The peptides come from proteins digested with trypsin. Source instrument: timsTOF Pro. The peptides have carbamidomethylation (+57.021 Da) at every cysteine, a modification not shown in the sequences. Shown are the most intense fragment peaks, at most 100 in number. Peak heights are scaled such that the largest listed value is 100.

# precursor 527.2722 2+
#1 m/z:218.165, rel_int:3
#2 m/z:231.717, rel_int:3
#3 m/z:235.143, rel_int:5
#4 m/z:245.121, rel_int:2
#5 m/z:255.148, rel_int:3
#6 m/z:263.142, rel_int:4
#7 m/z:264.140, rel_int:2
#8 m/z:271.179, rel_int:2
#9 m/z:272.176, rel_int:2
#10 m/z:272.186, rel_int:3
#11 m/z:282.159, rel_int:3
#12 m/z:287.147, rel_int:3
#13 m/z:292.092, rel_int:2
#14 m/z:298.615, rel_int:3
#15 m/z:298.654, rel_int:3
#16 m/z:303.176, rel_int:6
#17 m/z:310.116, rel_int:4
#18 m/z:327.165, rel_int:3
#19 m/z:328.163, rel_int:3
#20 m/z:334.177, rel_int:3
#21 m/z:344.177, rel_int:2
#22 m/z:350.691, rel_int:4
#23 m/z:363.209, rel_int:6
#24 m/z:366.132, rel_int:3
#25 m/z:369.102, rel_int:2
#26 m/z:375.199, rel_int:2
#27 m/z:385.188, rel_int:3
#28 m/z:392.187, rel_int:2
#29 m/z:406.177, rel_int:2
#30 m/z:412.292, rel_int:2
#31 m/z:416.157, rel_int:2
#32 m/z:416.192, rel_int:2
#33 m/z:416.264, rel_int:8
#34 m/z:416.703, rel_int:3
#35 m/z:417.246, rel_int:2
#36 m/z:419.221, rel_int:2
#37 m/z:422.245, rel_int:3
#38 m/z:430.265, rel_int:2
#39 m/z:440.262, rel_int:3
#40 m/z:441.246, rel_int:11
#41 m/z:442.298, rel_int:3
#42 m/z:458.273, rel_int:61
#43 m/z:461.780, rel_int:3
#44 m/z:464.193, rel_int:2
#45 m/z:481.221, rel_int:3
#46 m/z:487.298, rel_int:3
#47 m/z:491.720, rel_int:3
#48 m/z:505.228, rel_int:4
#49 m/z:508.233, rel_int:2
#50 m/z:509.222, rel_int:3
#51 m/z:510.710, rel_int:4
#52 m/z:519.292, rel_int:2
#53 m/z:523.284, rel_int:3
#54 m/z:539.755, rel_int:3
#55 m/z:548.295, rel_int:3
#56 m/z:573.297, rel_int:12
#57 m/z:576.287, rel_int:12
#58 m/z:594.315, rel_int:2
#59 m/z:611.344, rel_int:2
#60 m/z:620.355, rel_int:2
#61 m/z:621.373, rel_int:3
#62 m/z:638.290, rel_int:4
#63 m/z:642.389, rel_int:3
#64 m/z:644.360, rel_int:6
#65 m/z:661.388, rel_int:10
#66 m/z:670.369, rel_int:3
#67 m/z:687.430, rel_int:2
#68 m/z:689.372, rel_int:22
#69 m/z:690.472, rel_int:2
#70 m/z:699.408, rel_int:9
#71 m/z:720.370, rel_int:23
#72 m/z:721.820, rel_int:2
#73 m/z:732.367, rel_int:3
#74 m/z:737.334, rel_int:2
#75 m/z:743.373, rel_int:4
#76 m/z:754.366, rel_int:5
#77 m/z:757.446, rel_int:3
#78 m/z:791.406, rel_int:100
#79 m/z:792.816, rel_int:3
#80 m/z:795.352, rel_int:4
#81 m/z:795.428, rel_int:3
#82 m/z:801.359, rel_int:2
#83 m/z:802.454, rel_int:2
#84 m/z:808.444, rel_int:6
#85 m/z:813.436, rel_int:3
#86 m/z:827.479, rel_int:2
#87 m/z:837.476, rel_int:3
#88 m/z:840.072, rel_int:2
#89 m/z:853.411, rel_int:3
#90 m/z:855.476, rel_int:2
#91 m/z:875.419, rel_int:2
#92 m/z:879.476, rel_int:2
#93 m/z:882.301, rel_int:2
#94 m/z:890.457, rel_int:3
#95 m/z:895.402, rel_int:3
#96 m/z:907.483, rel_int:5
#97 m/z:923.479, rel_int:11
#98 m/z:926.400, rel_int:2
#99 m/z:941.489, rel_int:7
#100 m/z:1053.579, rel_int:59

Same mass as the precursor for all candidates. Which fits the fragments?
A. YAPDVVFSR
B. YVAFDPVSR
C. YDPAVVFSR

B
Totals of matched b and y ions: 1 for A, 6 for B and 1 for C.

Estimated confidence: secure, 99%
Peaks accounted for: 235.143 = a2; 263.142 = b2; 334.177 = b3; 440.262 = y4-H2O; 441.246 = y4-NH3; 458.273 = y4; 573.297 = y5; 720.370 = y6; 791.406 = y7